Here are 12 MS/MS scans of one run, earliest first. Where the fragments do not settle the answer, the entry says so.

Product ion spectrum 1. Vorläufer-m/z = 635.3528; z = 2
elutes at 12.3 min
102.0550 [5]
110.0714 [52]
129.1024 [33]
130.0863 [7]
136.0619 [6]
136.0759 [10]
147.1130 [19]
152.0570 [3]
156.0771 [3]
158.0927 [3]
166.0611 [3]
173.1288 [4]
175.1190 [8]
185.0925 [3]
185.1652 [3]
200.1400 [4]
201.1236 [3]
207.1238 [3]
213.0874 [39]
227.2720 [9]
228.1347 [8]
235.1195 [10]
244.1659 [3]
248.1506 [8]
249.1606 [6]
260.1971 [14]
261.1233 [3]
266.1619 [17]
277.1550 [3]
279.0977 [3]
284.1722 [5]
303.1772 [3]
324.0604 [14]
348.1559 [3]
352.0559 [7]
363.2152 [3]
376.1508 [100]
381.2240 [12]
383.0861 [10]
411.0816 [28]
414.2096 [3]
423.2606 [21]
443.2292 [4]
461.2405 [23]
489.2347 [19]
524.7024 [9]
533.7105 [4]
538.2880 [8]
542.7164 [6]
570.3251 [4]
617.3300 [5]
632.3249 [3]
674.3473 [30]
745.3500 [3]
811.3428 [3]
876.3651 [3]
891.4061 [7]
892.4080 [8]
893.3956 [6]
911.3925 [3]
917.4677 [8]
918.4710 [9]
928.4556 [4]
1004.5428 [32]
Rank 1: HKPYLDQQLK 0.20 / HKPYLDQQIK 0.20
Measured neutral mass: 1268.691 Da
Fragment assignments (top candidate): imm H at 110.07, y1-H2O at 129.10, y1-NH3 at 130.09, imm Y at 136.08, y1 at 147.11, b2-H2O at 248.15, y2 at 260.20, b2 at 266.16, b3 at 363.22, int. PYLD at 489.23, int. PYLDQQ at 745.35, y8 at 1004.54

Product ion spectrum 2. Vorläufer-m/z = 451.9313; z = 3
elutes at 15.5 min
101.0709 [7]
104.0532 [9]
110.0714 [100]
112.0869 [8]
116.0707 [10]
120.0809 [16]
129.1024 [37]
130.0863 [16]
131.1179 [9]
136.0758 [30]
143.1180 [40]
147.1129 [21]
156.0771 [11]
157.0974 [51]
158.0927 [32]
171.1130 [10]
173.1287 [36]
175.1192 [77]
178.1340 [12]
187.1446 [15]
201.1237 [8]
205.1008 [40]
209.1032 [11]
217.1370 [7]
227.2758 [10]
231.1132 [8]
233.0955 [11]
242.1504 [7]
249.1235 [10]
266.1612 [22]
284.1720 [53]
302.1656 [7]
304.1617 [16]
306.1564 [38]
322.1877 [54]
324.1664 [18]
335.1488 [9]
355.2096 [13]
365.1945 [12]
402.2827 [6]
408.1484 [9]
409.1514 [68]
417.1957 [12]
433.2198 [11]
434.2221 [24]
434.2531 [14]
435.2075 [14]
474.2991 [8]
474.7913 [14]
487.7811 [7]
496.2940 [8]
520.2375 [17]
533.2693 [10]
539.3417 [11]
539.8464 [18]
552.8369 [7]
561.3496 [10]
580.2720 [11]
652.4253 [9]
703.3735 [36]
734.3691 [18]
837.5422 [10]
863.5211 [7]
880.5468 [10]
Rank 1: (+43.01)-TMLQGKLHRVK 0.60 / TMLQGK(+43.01)LHRVK 0.10
Measured neutral mass: 1352.772 Da
Fragment assignments (top candidate): imm Q at 101.07, imm M at 104.05, imm H at 110.07, imm R-NH3 at 112.09, y1-H2O at 129.10, y1-NH3 at 130.09, y1 at 147.11, y3 at 402.28, y8-NH3^2 at 474.79, y4 at 539.34, y9^2 at 539.85, y5 at 652.43, y7 at 837.54

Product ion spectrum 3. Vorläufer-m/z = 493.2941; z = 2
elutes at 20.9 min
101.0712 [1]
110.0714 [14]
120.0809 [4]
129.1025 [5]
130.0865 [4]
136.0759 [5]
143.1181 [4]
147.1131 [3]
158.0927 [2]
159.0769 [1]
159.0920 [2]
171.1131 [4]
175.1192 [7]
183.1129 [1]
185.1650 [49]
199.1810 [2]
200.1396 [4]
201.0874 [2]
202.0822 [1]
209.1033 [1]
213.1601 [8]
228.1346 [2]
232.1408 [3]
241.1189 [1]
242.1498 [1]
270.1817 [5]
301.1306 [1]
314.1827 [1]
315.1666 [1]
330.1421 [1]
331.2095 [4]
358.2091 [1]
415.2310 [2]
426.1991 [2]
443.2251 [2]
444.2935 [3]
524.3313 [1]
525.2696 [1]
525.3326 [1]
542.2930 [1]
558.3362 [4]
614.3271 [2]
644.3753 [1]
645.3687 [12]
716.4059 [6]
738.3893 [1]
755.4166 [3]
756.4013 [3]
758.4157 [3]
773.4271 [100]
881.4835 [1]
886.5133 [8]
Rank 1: VLTNGGLVGR 0.99
Intensity explained: 70% | Measured neutral mass: 984.574 Da | Peptide ends: one end was not made by the enzyme | Residues the ladder does not order: T3-N4
Fragment assignments: int. GL-CO at 143.12, y1-NH3 at 158.09, int. GL at 171.11, y1 at 175.12, a2 at 185.17, b2 at 213.16, int. GGL at 228.13, y2 at 232.14, int. GLV at 270.18, y3-NH3 at 314.18, int. TNGG at 330.14, y3 at 331.21, y4 at 444.29, b6-NH3 at 525.27, b6 at 542.29, y6 at 558.34, y8-H2O at 755.42, y8-NH3 at 756.40, y8 at 773.43, y9 at 886.51

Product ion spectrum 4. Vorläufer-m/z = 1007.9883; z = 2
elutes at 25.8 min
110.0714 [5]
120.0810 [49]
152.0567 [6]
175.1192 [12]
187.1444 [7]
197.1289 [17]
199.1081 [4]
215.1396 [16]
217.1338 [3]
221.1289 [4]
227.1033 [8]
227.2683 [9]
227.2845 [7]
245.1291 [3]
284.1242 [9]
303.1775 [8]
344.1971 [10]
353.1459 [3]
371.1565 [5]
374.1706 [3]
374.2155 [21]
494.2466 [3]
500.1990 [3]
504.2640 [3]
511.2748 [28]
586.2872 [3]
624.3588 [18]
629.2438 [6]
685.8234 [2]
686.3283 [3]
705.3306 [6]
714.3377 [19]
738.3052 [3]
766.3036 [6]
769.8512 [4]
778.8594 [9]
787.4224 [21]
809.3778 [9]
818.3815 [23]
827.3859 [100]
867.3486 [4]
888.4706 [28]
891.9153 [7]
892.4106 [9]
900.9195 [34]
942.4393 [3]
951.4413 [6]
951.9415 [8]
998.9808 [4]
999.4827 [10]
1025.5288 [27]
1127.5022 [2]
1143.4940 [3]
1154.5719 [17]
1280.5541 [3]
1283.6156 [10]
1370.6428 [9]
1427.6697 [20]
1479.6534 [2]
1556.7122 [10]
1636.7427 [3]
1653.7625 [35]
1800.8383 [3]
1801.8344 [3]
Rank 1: ITFPEGSEEHTYLHAQR 0.99
Intensity explained: 90% | Measured neutral mass: 2013.962 Da | Peptide ends: one end was not made by the enzyme | Residues the ladder does not order: none
Fragment assignments: imm H at 110.07, imm F at 120.08, y1 at 175.12, a2 at 187.14, b2-H2O at 197.13, int. PE-CO at 199.11, b2 at 215.14, int. FP-CO at 217.13, int. PE at 227.10, int. FP at 245.13, int. PEG at 284.12, y2 at 303.18, b3-H2O at 344.20, int. PEGS at 371.16, int. FPE at 374.17, y3 at 374.22, y4-NH3 at 494.25, int. PEGSE at 500.20, y8-H2O^2 at 504.26, y4 at 511.27, y5 at 624.36, int. PEGSEE at 629.24, y11^2 at 685.82, y11^2 iso1 at 686.33, y12-H2O^2 at 705.33, y12^2 at 714.34, y13-H2O^2 at 769.85, y13^2 at 778.86, y6 at 787.42, y14-H2O^2 at 818.38, y14^2 at 827.39, y7 at 888.47, y15-H2O^2 at 891.92, y15-NH3^2 at 892.41, y15^2 at 900.92, y16-H2O^2 at 942.44, y16^2 at 951.44, y16^2 iso1 at 951.94, precursor-H2O^2 at 998.98, y8 at 1025.53, b10 at 1127.50, y9 at 1154.57, y10 at 1283.62, y11 at 1370.64, y12 at 1427.67, y13 at 1556.71, y14-NH3 at 1636.74, y14 at 1653.76, y15 at 1800.84, y15 iso1 at 1801.83

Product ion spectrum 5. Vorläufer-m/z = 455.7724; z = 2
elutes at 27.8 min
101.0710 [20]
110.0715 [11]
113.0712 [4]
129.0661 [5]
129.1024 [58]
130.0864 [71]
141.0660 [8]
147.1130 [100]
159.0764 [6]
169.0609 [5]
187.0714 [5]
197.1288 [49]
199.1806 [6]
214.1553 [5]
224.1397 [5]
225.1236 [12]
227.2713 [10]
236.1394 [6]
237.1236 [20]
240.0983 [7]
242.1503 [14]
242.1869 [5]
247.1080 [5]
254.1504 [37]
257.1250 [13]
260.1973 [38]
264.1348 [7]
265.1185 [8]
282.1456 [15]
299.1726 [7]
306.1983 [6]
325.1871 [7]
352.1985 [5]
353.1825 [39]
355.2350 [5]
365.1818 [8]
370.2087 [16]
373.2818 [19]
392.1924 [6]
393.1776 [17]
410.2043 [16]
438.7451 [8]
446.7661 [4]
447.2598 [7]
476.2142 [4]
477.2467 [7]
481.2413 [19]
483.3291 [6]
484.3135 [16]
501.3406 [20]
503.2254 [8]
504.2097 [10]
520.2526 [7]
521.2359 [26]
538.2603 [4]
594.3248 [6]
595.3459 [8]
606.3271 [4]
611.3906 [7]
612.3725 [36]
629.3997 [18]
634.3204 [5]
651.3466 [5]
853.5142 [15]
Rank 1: none found
Measured neutral mass: 909.530 Da

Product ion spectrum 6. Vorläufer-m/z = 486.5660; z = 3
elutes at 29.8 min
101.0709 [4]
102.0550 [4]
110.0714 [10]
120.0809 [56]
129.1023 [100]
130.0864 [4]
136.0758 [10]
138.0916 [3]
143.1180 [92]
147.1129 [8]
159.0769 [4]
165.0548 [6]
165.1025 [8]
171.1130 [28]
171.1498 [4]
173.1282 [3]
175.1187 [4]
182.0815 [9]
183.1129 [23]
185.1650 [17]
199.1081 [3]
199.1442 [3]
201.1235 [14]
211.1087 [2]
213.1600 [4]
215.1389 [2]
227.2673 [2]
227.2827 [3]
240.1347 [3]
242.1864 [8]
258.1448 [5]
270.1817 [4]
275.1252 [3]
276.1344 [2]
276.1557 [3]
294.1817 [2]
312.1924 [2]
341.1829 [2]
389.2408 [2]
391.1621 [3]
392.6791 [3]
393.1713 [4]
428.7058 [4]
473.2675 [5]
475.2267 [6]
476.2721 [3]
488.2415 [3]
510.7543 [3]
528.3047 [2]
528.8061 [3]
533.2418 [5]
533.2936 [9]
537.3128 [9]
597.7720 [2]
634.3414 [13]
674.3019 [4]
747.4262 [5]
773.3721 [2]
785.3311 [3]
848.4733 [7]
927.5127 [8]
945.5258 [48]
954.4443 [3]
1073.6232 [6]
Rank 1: EVFQDLNHHGVY 0.50
Measured neutral mass: 1456.676 Da
Fragment assignments: imm Q at 101.07, a1 at 102.06, imm H at 110.07, imm F at 120.08, imm Y at 136.08, y1 at 182.08, a2 at 201.12, b2-H2O at 211.11, y4 at 475.23, y9-NH3^2 at 533.24, y8 at 954.44

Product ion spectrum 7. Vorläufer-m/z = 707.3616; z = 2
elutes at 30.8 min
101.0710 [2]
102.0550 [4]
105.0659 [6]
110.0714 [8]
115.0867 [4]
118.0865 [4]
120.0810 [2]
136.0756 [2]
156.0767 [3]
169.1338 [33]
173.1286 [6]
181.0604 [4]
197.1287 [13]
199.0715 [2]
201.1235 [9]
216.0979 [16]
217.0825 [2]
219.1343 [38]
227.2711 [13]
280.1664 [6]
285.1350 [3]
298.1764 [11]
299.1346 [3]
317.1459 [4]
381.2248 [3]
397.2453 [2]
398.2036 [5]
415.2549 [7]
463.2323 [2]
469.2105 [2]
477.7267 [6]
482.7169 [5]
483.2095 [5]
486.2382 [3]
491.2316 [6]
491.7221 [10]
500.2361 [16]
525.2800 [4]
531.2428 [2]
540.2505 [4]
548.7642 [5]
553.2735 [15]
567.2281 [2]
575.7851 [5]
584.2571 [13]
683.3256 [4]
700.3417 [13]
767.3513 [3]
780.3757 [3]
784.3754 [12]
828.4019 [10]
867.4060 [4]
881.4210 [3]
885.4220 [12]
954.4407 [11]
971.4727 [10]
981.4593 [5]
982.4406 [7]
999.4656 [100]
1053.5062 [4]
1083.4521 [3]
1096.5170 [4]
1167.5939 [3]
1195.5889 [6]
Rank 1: SQTVHFQGNPVTV 0.99
Intensity explained: 75% | Measured neutral mass: 1412.709 Da | Peptide ends: one end was not made by the enzyme | Residues the ladder does not order: S1-Q2, V4-H5
Fragment assignments: imm Q at 101.07, imm H at 110.07, y1 at 118.09, imm F at 120.08, int. PV-CO at 169.13, int. PV at 197.13, b2-NH3 at 199.07, y2-H2O at 201.12, b2 at 216.10, y2 at 219.13, int. PVT-H2O at 280.17, int. HF at 285.14, int. PVT at 298.18, b3-H2O at 299.13, b3 at 317.15, y4-H2O at 397.25, b4-H2O at 398.20, y4 at 415.25, b9-H2O^2 at 491.23, b9-NH3^2 at 491.72, b9^2 at 500.24, a5 at 525.28, b10-NH3^2 at 540.25, b10^2 at 548.76, b5 at 553.27, b6 at 700.34, b7 at 828.40, b8-H2O at 867.41, b8 at 885.42, a9 at 971.47, b9-H2O at 981.46, b9-NH3 at 982.44, b9 at 999.47, b10 at 1096.52, a11 at 1167.59, b11 at 1195.59

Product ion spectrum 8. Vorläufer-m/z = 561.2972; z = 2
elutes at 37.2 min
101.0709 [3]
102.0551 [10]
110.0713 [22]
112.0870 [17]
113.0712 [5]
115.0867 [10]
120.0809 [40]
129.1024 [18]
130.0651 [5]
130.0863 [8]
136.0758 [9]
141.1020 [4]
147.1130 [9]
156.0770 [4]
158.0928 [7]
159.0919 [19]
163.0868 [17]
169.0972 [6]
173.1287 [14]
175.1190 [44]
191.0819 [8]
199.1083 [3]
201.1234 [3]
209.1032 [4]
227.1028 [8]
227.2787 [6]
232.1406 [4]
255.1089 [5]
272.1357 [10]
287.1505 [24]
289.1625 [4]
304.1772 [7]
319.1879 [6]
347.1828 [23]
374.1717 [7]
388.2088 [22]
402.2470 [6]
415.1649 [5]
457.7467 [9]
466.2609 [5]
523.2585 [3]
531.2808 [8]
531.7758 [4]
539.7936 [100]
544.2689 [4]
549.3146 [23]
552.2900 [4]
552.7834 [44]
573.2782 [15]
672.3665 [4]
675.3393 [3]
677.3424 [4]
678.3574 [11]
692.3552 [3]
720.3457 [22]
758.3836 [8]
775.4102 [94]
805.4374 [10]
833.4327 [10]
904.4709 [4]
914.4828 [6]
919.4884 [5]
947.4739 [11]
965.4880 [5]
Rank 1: FT(-18.01)GERFLNR 0.50 / FTGE(-18.01)RFLNR 0.30
Measured neutral mass: 1120.580 Da
Fragment assignments (top candidate): imm E at 102.06, imm R-NH3 at 112.09, imm F at 120.08, y1-NH3 at 158.09, y1 at 175.12, y2-NH3 at 272.14, y2 at 289.16, y3 at 402.25, y4 at 549.31, precursor-H2O^2 at 552.29, precursor-NH3^2 at 552.78, b5 at 573.28, a6 at 692.36, b6 at 720.35, a7 at 805.44, b7 at 833.43, b8 at 947.47

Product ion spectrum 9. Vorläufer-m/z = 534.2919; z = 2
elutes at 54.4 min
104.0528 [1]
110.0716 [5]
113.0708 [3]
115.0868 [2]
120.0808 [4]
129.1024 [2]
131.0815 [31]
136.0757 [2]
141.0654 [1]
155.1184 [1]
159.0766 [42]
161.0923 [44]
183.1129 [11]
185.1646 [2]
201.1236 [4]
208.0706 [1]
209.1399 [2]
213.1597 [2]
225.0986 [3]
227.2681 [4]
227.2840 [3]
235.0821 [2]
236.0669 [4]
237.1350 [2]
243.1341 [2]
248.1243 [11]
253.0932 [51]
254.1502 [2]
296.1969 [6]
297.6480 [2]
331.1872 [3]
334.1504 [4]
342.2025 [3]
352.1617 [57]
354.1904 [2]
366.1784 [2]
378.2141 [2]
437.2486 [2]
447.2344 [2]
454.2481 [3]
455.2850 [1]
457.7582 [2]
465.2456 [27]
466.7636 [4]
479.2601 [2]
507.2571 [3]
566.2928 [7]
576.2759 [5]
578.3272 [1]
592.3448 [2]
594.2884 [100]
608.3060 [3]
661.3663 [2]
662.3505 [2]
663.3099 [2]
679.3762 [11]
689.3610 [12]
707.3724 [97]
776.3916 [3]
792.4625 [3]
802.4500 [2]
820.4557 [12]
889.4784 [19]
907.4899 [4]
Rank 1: DHVLELLSAA 0.99
Intensity explained: 90% | Measured neutral mass: 1066.569 Da | Peptide ends: one end was not made by the enzyme | Residues the ladder does not order: D1-H2
Fragment assignments: imm H at 110.07, int. SA-CO at 131.08, int. SA-H2O at 141.07, int. SA at 159.08, y2 at 161.09, int. LS-H2O at 183.11, int. VL-CO at 185.16, int. LS at 201.12, int. HV-CO at 209.14, int. VL at 213.16, a2 at 225.10, b2-H2O at 235.08, int. HV at 237.14, int. LE at 243.13, y3 at 248.12, b2 at 253.09, b5^2 at 297.65, b3-H2O at 334.15, int. VLE at 342.20, b3 at 352.16, b6^2 at 354.19, a4 at 437.25, b4-H2O at 447.23, b8^2 at 454.25, int. VLEL at 455.29, b4 at 465.25, int. HVLE at 479.26, a5 at 566.29, b5-H2O at 576.28, b5 at 594.29, a6 at 679.38, b6-H2O at 689.36, b6 at 707.37, a7 at 792.46, b7-H2O at 802.45, b7 at 820.46, b8-H2O at 889.48, b8 at 907.49

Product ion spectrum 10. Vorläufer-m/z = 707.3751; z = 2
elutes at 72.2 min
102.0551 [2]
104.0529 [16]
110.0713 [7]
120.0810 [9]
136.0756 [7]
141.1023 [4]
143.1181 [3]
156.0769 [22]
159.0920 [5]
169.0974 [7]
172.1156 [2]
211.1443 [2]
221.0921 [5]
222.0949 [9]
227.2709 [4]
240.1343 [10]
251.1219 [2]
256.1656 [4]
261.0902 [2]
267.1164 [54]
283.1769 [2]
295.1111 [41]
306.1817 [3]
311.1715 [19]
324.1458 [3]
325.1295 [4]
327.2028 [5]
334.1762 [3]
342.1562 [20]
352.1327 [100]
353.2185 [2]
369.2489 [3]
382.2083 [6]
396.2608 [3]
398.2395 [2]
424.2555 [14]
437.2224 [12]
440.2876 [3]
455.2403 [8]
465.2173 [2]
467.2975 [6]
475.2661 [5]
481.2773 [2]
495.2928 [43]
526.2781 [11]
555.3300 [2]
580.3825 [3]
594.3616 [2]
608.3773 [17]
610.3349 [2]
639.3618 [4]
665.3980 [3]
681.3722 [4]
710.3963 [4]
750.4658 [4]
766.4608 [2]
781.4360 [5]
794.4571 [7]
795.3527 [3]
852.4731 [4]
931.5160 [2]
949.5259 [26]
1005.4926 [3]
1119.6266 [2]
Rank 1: MYGLPAAAIAIWH 0.99
Intensity explained: 80% | Measured neutral mass: 1412.736 Da | Peptide ends: one end was not made by the enzyme | Residues the ladder does not order: M1-Y2
Fragment assignments: imm M at 104.05, imm H at 110.07, imm Y at 136.08, int. PA-CO at 141.10, y1 at 156.08, imm W at 159.09, int. PA at 169.10, int. LP at 211.14, int. YG at 221.09, int. PAA at 240.13, int. AAI at 256.17, a2 at 267.12, b2 at 295.11, int. PAAA at 311.17, y2-H2O at 324.15, int. AAAI at 327.20, int. YGL at 334.18, y2 at 342.16, b3 at 352.13, int. LPAA at 353.22, int. AIAI at 369.25, int. PAAAI at 424.26, a4 at 437.22, y3 at 455.24, b4 at 465.22, y9^2 at 475.27, int. PAAAIA at 495.29, y4 at 526.28, y5 at 639.36, y6 at 710.40, y7 at 781.44, y8 at 852.47, y9 at 949.53, y11 at 1119.63

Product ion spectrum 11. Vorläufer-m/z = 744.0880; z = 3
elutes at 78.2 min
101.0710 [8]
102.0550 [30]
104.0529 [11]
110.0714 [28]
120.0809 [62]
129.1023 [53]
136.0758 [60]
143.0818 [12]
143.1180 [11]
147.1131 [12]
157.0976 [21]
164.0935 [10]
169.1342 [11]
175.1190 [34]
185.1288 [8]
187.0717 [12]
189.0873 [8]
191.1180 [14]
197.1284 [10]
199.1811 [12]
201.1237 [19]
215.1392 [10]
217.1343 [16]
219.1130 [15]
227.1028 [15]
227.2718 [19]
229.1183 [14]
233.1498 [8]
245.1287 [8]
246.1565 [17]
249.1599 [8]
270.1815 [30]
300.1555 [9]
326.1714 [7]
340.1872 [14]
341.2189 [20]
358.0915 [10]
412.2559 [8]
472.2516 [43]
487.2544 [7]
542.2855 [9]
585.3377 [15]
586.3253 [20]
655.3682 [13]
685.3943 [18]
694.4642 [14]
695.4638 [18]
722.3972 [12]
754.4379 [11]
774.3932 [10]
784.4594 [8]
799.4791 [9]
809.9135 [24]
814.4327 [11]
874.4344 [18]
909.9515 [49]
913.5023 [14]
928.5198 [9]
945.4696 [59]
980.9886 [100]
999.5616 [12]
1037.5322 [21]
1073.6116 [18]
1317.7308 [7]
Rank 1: VPELFVVEPFPAVHHLVSTI 0.80
Measured neutral mass: 2229.242 Da
Fragment assignments: imm E at 102.06, imm H at 110.07, imm F at 120.08, a2 at 169.13, b2 at 197.13, y2-H2O at 215.14, y2 at 233.15, b3 at 326.17, b5 at 586.33, b6 at 685.39, b7 at 784.46, b8 at 913.50, y10 at 1073.61, y12 at 1317.73

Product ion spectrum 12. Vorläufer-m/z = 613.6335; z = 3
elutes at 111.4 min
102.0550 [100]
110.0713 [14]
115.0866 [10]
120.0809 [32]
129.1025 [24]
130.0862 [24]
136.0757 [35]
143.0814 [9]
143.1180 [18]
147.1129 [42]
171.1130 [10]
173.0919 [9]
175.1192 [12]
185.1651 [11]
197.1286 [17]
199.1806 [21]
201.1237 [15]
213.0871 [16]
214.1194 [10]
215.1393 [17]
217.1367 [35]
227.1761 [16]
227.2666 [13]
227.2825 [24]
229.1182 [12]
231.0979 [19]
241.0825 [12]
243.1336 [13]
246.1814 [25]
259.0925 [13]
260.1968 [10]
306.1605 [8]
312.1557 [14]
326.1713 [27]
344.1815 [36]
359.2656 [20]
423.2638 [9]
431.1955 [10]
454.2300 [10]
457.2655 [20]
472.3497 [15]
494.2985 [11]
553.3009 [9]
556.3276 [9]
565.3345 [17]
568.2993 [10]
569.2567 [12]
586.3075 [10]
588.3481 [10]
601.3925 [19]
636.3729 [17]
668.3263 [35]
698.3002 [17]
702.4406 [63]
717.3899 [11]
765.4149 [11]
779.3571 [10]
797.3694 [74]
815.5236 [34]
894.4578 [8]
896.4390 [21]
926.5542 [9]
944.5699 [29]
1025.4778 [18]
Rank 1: MIGEIGGSAEEEAAAYIK 0.99
Intensity explained: 28% | Measured neutral mass: 1837.879 Da | Peptide ends: one end was not made by the enzyme | Residues the ladder does not order: M1-E4, I5-E10
Fragment assignments: imm E at 102.06, y1-H2O at 129.10, y1-NH3 at 130.09, imm Y at 136.08, y1 at 147.11, a2 at 217.14, y2 at 260.20, y3 at 423.26, b4 at 431.20, y4 at 494.30, y5 at 565.33, y6 at 636.37, y7 at 765.41, y8 at 894.46

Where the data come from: Enzymatic digestion was performed using trypsin. Fragmented using HCD.